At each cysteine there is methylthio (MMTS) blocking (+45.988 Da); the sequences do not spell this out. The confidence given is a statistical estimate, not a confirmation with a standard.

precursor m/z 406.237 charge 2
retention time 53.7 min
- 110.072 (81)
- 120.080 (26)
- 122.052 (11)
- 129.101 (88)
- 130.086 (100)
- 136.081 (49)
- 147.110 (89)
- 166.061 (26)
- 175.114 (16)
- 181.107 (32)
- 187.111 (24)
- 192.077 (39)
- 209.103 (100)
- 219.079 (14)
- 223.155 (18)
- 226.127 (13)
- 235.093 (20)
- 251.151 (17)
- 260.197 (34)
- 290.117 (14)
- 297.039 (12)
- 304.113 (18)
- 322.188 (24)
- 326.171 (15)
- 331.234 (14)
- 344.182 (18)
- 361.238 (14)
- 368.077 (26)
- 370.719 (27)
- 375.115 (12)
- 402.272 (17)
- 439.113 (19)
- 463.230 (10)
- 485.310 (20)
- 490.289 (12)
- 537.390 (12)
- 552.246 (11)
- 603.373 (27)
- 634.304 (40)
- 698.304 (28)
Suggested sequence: LHETAIK (0.90)
Modified residues: none
Calculated mass: 810.4600 Da
Bond coverage: 4 of 6
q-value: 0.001
Precursor neutral mass: 810.459 Da
Order taken from the database: L1-H2, E3-T4
Fragment assignments:
H immonium	110.072
y1-H2O	129.101
y1-NH3	130.086
y1	147.110
a2	223.155
b2	251.151
y2	260.197
y3	331.234
b4-H2O	463.230

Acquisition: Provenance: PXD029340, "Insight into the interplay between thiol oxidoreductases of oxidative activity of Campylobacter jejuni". Sample: Campylobacter jejuni subsp. jejuni 81116. Sample details: strain: 81116; genome: CP000814; material: cells; extract: periplasmic proteins (osmotic shock, TCA precipitation); medium: BHI with 5% fetal bovine serum; time: 16-18 h; setting: microaerobic, 37 °C. Proteolytic enzyme: trypsin. These spectra were measured on Q Exactive.